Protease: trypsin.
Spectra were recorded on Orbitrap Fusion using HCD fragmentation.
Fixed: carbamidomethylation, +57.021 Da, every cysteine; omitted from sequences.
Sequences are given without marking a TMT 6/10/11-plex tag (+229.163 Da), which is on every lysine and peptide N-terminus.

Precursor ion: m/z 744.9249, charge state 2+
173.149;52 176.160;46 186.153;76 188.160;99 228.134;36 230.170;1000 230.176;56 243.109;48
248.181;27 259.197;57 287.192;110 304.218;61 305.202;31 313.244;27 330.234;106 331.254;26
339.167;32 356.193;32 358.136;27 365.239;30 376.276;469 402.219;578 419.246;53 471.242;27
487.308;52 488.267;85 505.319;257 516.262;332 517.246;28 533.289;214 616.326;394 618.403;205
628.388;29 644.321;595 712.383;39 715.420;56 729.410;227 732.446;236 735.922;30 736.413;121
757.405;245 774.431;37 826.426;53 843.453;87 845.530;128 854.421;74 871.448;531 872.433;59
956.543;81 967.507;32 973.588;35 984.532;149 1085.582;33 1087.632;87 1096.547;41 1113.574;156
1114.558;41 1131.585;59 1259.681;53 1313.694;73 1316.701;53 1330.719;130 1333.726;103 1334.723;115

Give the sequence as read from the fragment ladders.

The 2+ precursor at m/z 744.9249 corresponds to a neutral mass of 1487.835 Da.

y ladder, read from the C-terminal end, beginning with water plus a proton (19.018):
y1 376.276: +357.258 = K(+229.16)
y2 505.319: +129.043 = E
y3 618.403: +113.084 = L/I
y4 732.446: +114.043 = N
y5 845.530: +113.084 = L/I
y6 973.588: +128.058 = Q
y7 1087.632: +114.044 = N
Gap from the last y ion to MH+: 401.21 = tentatively D + G, after taking off the terminal +229.16, order unknown

Reading from the N-terminal end, the b series starts at a proton (1.007):
b1 287.192: +286.185 = G with the terminal +229.16
b2 402.219: +115.027 = D
b3 516.262: +114.043 = N
b4 644.321: +128.059 = Q
b5 757.405: +113.084 = L/I
b6 871.448: +114.043 = N
b7 984.532: +113.084 = L/I
b8 1113.574: +129.042 = E
Final b -> MH+ less water: 357.26 = K(+229.16)

The assignment is GDNQLNLEK, and calculation gives its mass as 1487.835 Da. The mass differences alone cannot distinguish L from I.

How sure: 99%
Annotation: int(LN) (228.13) | whole tag (230.17) | int(NQ) (243.11) | a1 (259.20) | b1 (287.19) | int(NQL) (356.19) | int(DNQ) (358.14) | y1 (376.28) | b2 (402.22) | y2-H2O (487.31) | a3 (488.27) | y2 (505.32) | b3 (516.26) | a4 (616.33) | y3 (618.40) | b4 (644.32) | y4-NH3 (715.42) | a5 (729.41) | y4 (732.45) | p-H2O 2+ (735.92) | p-NH3 2+ (736.41) | b5 (757.41) | a6 (843.45) | y5 (845.53) | b6-NH3 (854.42) | b6 (871.45) | a7 (956.54) | b7-NH3 (967.51) | y6 (973.59) | b7 (984.53) | a8 (1085.58) | y7 (1087.63) | b8-NH3 (1096.55) | b8 (1113.57)